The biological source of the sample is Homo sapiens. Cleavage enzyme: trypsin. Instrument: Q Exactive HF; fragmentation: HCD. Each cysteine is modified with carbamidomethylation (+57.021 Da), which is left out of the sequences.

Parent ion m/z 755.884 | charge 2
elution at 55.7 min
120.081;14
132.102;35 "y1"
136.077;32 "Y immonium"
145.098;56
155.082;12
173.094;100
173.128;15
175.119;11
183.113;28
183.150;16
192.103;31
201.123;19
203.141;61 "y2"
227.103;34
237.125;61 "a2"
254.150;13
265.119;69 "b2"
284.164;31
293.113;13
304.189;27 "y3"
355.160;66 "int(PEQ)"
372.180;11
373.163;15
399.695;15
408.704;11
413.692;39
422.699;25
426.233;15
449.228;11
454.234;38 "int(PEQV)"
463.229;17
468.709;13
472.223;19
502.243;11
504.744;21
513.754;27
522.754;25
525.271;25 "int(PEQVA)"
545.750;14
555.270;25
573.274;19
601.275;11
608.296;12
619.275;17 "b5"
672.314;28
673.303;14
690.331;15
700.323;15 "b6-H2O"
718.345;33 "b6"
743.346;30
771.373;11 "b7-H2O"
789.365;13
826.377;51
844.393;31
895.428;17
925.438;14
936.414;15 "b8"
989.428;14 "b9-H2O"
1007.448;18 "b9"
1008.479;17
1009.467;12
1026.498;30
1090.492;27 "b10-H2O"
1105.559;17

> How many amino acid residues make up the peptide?
Length: 14 residues.

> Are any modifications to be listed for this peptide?
Reportable modification: yes; oxidation on M8.

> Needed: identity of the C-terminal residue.
Leucine or isoleucine (L/I).

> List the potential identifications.
- YTPEQVAM[+15.9949]ATVTAL (99%)

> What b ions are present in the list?
b2, b5, b6, b8 and b9.